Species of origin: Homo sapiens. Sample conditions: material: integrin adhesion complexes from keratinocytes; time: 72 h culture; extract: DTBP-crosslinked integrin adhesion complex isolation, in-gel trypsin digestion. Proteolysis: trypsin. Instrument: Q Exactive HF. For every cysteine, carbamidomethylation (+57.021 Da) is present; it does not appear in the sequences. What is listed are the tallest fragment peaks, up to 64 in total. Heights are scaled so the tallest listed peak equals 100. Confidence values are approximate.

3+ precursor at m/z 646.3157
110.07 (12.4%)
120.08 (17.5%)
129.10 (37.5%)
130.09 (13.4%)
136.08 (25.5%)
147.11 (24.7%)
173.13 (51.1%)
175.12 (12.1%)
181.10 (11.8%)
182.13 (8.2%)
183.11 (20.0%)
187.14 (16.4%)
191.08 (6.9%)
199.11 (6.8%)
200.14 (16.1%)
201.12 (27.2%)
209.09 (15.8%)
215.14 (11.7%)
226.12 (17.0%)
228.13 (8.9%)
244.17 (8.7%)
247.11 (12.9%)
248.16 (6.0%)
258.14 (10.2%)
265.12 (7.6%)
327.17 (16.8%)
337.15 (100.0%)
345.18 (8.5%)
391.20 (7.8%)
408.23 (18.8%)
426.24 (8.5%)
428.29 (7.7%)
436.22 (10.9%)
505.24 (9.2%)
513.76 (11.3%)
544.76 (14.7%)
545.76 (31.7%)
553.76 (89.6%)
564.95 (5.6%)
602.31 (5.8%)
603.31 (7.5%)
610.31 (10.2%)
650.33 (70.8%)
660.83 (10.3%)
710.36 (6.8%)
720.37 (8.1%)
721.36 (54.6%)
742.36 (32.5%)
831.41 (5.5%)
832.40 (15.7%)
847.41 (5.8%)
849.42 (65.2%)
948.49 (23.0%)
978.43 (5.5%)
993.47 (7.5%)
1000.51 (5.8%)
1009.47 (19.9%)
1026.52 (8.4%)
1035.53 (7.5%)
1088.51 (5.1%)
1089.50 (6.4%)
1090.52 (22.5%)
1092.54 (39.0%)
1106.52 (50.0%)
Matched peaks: 147.11 y(1) +K; 248.16 y(2) +T; 1009.47 y(8); 505.24 y(8)^2+; 1106.52 y(9) +P; 553.76 y(9)^2+; 610.31 y(10)^2+ +L; 660.83 y(11)^2+ +T; 742.36 y(12)^2+ +Y; 603.31 y(15)^3+ +PQV; 129.10 y(1)-H2O; 130.09 y(1)-NH3; 1088.51 y(9)-H2O; 544.76 y(9)-H2O^2+; 710.36 y(12)-CH4SO^2+; 847.41 y(14)-NH3^2+; 209.09 b(2)-H2O; 337.15 b(3)-H2O; 436.22 b(4)-H2O; 199.11 a(2); 327.17 a(3); 391.20 int. QVY; 136.08 Imm-Y; 1089.50 y(9)-H2O iso1
Candidate sequences: {"EPQVYTLPP[Oxidation]SREEM[Oxidation]TK": "very low"}
Neutral mass: 1935.925 Da